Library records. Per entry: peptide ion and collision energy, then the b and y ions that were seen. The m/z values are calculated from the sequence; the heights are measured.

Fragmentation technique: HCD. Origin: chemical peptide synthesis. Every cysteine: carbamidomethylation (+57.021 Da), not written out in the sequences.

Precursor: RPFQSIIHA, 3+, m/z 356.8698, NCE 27
227.114 56 [y2], 254.161 100 [b2], 265.148 1 [b4++], 270.661 2 [y5++], 340.198 32 [y3]
401.230 42 [b3], 453.282 8 [y4], 529.288 9 [b4], 540.314 30 [y5], 616.320 8 [b5]
668.373 2 [y6]

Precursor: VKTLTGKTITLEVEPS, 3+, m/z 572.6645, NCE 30
106.050 3 [y1], 203.103 100 [y2], 228.171 8 [b2], 329.218 2 [b3], 332.145 1 [y3]
442.302 2 [b4], 522.327 2 [b10++], 543.350 3 [b5], 578.869 4 [b11++], 600.372 1 [b6]
643.390 18 [b12++], 692.924 10 [b13++], 728.466 1 [b7], 757.445 6 [b14++], 829.514 1 [b8]
942.598 2 [b9], 1043.646 1 [b10], 1156.730 1 [b11], 1285.773 2 [b12], 1384.841 1 [b13]

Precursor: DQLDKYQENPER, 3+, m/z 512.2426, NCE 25
175.119 2 [y1], 201.111 3 [y3++], 244.093 29 [b2], 258.132 1 [y4++], 304.162 1 [y2]
322.654 1 [y5++], 357.177 2 [b3], 382.185 1 [b6++], 386.683 1 [y6++], 401.214 17 [y3]
446.214 1 [b7++], 468.215 2 [y7++], 472.204 1 [b4], 510.735 1 [b8++], 515.257 10 [y4]
532.262 9 [y8++], 567.757 1 [b9++], 589.775 38 [y9++], 600.299 1 [b5], 644.300 10 [y5]
646.318 100 [y10++], 710.347 1 [y11++], 763.362 1 [b6], 772.358 4 [y6], 891.421 2 [b7]
935.422 5 [y7], 1020.463 1 [b8], 1134.506 1 [b9]

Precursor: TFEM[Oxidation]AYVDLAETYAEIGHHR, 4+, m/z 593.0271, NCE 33
175.119 56 [y1], 225.122 12 [y3++], 249.123 18 [b2], 312.178 35 [y2], 378.166 20 [b3]
410.215 22 [y7++], 449.237 21 [y3], 491.746 38 [y8++], 506.258 99 [y4], 525.201 26 [b4]
542.270 77 [y9++], 596.238 82 [b5], 606.791 88 [y10++], 619.342 67 [y5], 642.310 100 [y11++]
748.385 69 [y6], 756.365 60 [y13++], 759.302 55 [b6], 805.900 29 [y14++], 819.422 78 [y7]
858.370 15 [b7], 973.397 34 [b8], 982.485 37 [y8], 1083.533 23 [y9]